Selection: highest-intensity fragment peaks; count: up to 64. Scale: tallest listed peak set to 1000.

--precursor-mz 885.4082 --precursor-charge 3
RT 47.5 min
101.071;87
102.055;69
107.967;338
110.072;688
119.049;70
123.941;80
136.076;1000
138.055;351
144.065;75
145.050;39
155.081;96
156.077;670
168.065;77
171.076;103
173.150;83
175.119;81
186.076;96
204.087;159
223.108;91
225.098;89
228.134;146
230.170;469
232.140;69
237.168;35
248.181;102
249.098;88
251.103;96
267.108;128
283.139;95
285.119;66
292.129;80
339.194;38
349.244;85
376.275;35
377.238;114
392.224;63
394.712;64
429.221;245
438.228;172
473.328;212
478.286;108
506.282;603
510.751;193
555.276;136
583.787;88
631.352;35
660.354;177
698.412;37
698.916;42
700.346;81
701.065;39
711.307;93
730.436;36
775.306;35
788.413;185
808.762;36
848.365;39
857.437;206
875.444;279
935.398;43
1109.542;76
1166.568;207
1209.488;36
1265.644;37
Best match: (tmt)-FEPGQSYAGVVQYSHSQM(ox)QEH
Confidence: high, 98%
Theoretical neutral mass: 2653.2070 Da
Precursor error: -1.6 ppm
Explained intensity: 64%
Neutral mass: 2653.203 Da
Specificity: one end was not made by the enzyme
Assignments: {"y1 +H": 156.077, "y2 +E": 285.119, "y6": 775.306, "b1 +(tmt)-F": 377.238, "b2 +E": 506.282, "b4 +PG": 660.354, "b5 +Q": 788.413, "b6 +S": 875.444, "b8 +YA": 1109.542, "b9 +G": 1166.568, "b10 +V": 1265.644, "y2-18": 267.108, "y6-64": 711.307, "y7-64": 848.365, "y8-64": 935.398, "b6-18": 857.437, "a1": 349.244, "a2": 478.286, "internal PG": 155.081, "internal SY-28": 223.108, "internal SH": 225.098, "internal VQ": 228.134, "internal SY": 251.103, "internal PGQ": 283.139, "internal QY": 292.129, "immonium Q": 101.071, "immonium E": 102.055, "immonium H": 110.072, "immonium Y": 136.076, "cleaved tag": 230.170}

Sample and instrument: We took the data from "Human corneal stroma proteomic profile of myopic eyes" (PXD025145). Sample: Homo sapiens. Recorded for this sample: run type: fraction series; material: corneal stroma tissue (surgical lenticule); clinical group: myopia; tmt channels: low myopia (3 pools) and high myopia (3 pools); fraction: fraction 11. Proteolysis was carried out with trypsin. Precursors were fragmented using HCD; instrument: Q Exactive.